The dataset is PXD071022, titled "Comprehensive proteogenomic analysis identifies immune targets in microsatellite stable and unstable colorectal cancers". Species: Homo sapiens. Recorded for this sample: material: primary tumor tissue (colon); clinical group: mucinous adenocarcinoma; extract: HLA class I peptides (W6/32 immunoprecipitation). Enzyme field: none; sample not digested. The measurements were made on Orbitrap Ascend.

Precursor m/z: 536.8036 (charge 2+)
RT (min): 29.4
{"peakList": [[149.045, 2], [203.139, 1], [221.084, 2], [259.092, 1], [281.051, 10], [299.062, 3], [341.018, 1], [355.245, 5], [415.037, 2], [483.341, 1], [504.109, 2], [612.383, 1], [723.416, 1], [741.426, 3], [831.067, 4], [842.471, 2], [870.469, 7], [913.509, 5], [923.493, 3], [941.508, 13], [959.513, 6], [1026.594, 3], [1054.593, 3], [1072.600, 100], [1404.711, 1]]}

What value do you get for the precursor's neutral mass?
Take the m/z, subtract 1.00728, multiply what remains by 2, and you get 1071.593 Da.

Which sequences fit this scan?
- RVVKEEEAI: 99%

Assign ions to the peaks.
1072.60 -> p; 941.51 -> b8; 870.47 -> b7; 913.51 -> a8; 355.25 -> b3; 741.43 -> b6; 923.49 -> b8-H2O; 842.47 -> a7; 483.34 -> b4; 723.42 -> b6-H2O; 203.14 -> y2; 612.38 -> b5

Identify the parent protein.
Ras-related protein Rab-27A (RAB27A, P51159), residues 141 to 149.

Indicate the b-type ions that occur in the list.
b3, b4, b5, b6, b7 and b8.

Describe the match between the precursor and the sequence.
The calculated m/z equals 536.8035; accordingly, the error equals +0.2 ppm.

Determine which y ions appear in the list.
y2.